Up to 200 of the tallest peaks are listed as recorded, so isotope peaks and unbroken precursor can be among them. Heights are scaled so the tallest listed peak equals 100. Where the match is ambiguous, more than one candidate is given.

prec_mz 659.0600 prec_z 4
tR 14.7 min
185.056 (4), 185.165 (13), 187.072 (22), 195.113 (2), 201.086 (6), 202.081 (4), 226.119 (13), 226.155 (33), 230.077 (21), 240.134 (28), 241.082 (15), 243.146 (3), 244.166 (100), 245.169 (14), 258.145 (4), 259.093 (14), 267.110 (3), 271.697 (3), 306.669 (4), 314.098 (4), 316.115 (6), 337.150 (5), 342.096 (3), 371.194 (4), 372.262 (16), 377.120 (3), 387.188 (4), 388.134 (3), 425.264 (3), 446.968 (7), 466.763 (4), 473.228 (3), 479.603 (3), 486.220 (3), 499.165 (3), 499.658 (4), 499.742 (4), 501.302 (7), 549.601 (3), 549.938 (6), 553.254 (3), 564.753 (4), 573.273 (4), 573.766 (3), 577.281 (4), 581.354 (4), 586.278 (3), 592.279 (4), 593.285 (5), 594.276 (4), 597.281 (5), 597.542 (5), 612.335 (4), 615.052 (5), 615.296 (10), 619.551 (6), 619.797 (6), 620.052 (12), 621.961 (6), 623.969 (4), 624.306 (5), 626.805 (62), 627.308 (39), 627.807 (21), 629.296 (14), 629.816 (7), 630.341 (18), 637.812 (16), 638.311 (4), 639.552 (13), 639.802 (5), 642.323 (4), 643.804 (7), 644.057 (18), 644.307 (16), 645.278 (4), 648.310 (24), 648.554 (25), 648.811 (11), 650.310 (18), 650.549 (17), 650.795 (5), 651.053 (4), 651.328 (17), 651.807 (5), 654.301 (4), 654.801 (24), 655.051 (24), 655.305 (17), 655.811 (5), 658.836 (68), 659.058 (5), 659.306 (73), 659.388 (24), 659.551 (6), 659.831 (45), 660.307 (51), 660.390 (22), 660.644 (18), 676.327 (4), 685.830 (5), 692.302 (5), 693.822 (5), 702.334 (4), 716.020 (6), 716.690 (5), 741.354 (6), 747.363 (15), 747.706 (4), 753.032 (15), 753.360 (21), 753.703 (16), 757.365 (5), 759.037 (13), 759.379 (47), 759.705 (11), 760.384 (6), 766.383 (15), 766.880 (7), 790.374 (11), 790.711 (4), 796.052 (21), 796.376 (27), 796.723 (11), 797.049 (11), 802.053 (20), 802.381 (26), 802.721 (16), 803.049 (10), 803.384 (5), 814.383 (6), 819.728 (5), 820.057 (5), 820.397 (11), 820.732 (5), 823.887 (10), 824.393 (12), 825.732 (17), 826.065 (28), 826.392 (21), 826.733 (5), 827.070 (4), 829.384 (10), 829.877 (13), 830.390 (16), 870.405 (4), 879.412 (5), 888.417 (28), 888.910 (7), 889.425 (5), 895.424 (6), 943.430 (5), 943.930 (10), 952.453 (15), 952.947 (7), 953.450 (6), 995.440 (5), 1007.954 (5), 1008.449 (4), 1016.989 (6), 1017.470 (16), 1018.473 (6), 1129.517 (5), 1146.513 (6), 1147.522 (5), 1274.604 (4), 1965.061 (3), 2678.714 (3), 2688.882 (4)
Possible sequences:
- [Carbamyl]-DAEENKKEDKEKEEEEEEKPK, 99%
PTMs: carbamylation on the N-terminus
Formula: C107H173N29O48
Share of listed intensity explained: 38%
Bonds covered: 17 of 20
Protein match: Caldesmon (CALD1, Q05682)
Position in protein: 179-199
Organism: Homo sapiens
Labelled peaks: [(202.081, "a2"), (226.155, "y2-18"), (230.077, "b2"), (244.166, "y2"), (245.169, "y2 13C"), (306.669, "y5-18^2"), (371.194, "y6-18^2"), (372.262, "y3"), (387.188, "int EKE"), (388.134, "int EEE"), (501.302, "y4"), (549.601, "y13^3"), (549.938, "y13^3 13C"), (564.753, "y9-18^2"), (573.766, "y9^2"), (612.335, "y5-18"), (619.551, "y20^4"), (619.797, "y20^4 13C"), (620.052, "y20^4 13C2"), (629.296, "y10-17^2"), (630.341, "y5"), (637.812, "y10^2"), (638.311, "y10^2 13C"), (654.801, "precursor-17^4"), (655.051, "precursor-17^4 13C"), (655.305, "precursor-17^4 13C2"), (659.058, "precursor^4"), (693.822, "y11-17^2"), (702.334, "y11^2"), (716.020, "y17^3"), (757.365, "y12-18^2"), (759.037, "y18^3"), (759.379, "y6"), (760.384, "y6 13C"), (766.383, "y12^2"), (766.880, "y12^2 13C"), (802.053, "y19^3"), (802.381, "y19^3 13C"), (802.721, "y19^3 13C2"), (803.049, "y19^3 13C3"), (823.887, "y13^2"), (824.393, "y13^2 13C"), (825.732, "y20^3"), (826.065, "y20^3 13C"), (870.405, "y7-18"), (879.412, "y14-18^2"), (888.417, "y7"), (889.425, "y7 13C"), (943.930, "y15-17^2"), (952.453, "y15^2"), (952.947, "y15^2 13C"), (953.450, "y15^2 13C2"), (1017.470, "y8"), (1018.473, "y8 13C"), (1129.517, "y18-17^2"), (1146.513, "y9"), (1147.522, "y9 13C"), (1274.604, "y10")]

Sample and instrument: Origin (species): Homo sapiens. Experimental condition: material: lung tissue; clinical group: lung squamous cell carcinoma tumor; method: label-free LC-MS/MS, Q Exactive, basic reversed-phase fractionation; fraction: bRPLC fraction 03. Peptides were generated by digestion with trypsin. MS2 fragmentation method: HCD.